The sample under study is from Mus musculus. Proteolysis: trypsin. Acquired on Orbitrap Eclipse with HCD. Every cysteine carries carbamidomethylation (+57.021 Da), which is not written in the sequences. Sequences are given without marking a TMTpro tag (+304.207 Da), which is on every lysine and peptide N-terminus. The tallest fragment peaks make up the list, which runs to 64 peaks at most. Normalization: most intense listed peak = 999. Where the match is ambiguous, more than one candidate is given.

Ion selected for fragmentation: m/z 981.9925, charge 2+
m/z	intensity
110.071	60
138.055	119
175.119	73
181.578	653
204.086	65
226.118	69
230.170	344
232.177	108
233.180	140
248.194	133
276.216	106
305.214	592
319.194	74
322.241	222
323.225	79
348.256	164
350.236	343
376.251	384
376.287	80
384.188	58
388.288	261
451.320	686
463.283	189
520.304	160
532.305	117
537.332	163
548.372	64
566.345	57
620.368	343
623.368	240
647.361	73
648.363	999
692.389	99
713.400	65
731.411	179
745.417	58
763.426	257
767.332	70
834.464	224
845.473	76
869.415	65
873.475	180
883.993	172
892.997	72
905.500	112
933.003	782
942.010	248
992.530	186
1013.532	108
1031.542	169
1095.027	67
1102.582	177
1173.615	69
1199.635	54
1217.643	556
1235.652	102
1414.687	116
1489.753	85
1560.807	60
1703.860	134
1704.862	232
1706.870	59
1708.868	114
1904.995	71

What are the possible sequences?
ASGQPQSAAAS[Phospho]GDK (near certain)

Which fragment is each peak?
y_1 at 451.32, y_2 at 566.35, y_3 at 623.37, b_1 at 376.25, b_2 at 463.28, b_3 at 520.30, b_4 at 648.36, b_5 at 745.42, b_6 at 873.48, b_8 at 1031.54, b_9 at 1102.58, b_10 at 1173.62, y_4-H3PO4 at 692.39, y_5-H3PO4 at 763.43, y_6-H3PO4 at 834.46, y_7-H3PO4 at 905.50, y_8-H3PO4 at 992.53, y_10-H3PO4 at 1217.64, y_13-H3PO4 at 1489.75, b_8-H2O at 1013.53, b_13-H3PO4 at 1414.69, a_1 at 348.26, a_4 at 620.37, parent-H3PO4^2 at 933.00, QP internal at 226.12, PQSA internal at 384.19, tag ion at 305.21

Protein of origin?
ADP-ribosylation factor GTPase-activating protein 1 (Arfgap1, Q9EPJ9), residues 149 to 162.

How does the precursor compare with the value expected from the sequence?
Since the calculated m/z is 981.9925, the error works out to 0.0 ppm.

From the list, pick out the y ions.
y1, y2 and y3.

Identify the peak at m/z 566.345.
m/z 566.345: y_2, the last 2 residues (DK), charge 1+.